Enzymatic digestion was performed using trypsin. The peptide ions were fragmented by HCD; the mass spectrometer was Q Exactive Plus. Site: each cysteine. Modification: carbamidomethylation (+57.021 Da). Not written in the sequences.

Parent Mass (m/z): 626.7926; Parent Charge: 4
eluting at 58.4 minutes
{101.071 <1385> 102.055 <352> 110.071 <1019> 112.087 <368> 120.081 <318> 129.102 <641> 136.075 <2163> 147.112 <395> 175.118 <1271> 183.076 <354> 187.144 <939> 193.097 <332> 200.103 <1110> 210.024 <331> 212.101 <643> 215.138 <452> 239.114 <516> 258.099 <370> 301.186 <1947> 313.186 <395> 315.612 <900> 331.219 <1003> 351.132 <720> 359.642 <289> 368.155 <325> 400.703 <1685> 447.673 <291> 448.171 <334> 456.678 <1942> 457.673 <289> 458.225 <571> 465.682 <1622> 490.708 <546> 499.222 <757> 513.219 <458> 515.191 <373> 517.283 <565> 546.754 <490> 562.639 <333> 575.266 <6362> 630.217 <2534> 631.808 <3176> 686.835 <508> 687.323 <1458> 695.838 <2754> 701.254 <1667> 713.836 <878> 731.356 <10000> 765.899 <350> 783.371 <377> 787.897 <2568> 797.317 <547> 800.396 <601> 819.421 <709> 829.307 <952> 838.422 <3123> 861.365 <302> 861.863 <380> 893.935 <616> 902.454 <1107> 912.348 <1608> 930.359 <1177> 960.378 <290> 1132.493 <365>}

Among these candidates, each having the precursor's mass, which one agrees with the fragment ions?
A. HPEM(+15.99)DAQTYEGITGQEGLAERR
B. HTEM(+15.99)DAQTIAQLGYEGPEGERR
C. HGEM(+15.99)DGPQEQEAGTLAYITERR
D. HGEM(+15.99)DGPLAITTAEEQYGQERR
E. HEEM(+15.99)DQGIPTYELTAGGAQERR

Which one? B, HTEM(+15.99)DAQTIAQLGYEGPEGERR. Matched b and y ions stand at 2 for A, 24 for B, 2 for C, 2 for D and 2 for E.

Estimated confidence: secure, 99%
Peak identities:
| m/z | ion |
|---|---|
| 101.071 | immonium Q |
| 102.055 | immonium E |
| 110.071 | immonium H |
| 112.087 | immonium R-NH3 |
| 136.075 | immonium Y |
| 175.118 | y1 |
| 187.144 | internal TI-CO |
| 200.103 | internal AQ |
| 215.138 | internal TI |
| 239.114 | b2 |
| 258.099 | b4++ |
| 313.186 | internal IAQ |
| 315.612 | b5++ |
| 331.219 | y2 |
| 351.132 | b6++ |
| 368.155 | b3 |
| 400.703 | y7++ |
| 456.678 | b8-H2O++ |
| 465.682 | b8++ |
| 513.219 | b9-H2O++ |
| 515.191 | b4 |
| 517.283 | y4 |
| 546.754 | y9++ |
| 575.266 | y10++ |
| 630.217 | b5 |
| 631.808 | y11++ |
| 686.835 | y12-H2O++ |
| 687.323 | y12-NH3++ |
| 695.838 | y12++ |
| 701.254 | b6 |
| 731.356 | y13++ |
| 783.371 | y7-NH3 |
| 787.897 | y14++ |
| 800.396 | y7 |
| 829.307 | b7 |
| 838.422 | y15++ |
| 893.935 | y16-NH3++ |
| 902.454 | y16++ |
| 912.348 | b8-H2O |
| 930.359 | b8 |
| 1132.493 | y10-NH3 |